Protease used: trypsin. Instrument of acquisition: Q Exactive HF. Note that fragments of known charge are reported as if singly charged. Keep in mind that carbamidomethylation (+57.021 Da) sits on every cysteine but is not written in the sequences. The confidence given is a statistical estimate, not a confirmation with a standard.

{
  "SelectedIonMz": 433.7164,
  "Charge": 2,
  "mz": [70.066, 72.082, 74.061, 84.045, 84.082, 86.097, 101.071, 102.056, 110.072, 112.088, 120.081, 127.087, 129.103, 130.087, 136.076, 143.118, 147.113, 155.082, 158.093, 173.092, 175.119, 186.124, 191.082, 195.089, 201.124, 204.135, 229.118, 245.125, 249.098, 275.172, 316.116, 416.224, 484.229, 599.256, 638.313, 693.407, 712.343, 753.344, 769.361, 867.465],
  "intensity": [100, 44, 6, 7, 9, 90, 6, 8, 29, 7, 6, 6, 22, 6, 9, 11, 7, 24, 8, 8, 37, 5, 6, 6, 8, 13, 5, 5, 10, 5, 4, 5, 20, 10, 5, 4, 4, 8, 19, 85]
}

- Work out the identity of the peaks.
  147.11 is y1 +K, 204.14 is y2 +G, 275.17 is y3 +A, 638.31 is y6 +AEY, 753.34 is y7 +D, 229.12 is b2 +ID, 129.10 is y1-H2O, 130.09 is y1-NH3, 186.12 is y2-H2O, 201.12 is a2, 316.12 is internal-DAE, 84.05 is imm(E-H2O), 84.08 is imm(K-NH3), 86.10 is imm(L/I), 102.06 is imm(E), 136.08 is imm(Y)

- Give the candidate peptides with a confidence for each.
  IDAEYAGK - near certain